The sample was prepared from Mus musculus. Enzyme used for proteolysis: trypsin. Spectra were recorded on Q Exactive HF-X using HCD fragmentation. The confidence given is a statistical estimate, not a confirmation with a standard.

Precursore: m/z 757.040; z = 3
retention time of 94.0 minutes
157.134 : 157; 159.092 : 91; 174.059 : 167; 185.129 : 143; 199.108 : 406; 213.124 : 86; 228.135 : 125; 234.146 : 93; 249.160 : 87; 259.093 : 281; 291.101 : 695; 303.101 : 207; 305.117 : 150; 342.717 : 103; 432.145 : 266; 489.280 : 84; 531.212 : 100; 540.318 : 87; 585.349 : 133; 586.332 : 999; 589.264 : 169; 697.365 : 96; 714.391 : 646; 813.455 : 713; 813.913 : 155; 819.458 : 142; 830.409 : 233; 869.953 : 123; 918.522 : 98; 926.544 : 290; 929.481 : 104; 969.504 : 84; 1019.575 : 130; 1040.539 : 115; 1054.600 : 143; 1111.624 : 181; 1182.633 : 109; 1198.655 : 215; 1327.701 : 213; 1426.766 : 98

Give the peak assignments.
y2 +SK = 234.15, y7 = 819.46, y8 +V = 918.52, y9 +T = 1019.58, y10 +Y = 1182.63, y14(2+) = 869.95, b1 +[Acetyl]-M = 174.06, b2 +E = 303.10, b3 +E = 432.15, b4 +V = 531.21, Imm-W = 159.09

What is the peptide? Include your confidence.
1. [Acetyl]-MEEVIWEQYTVTLQKDSK	very strong, 99%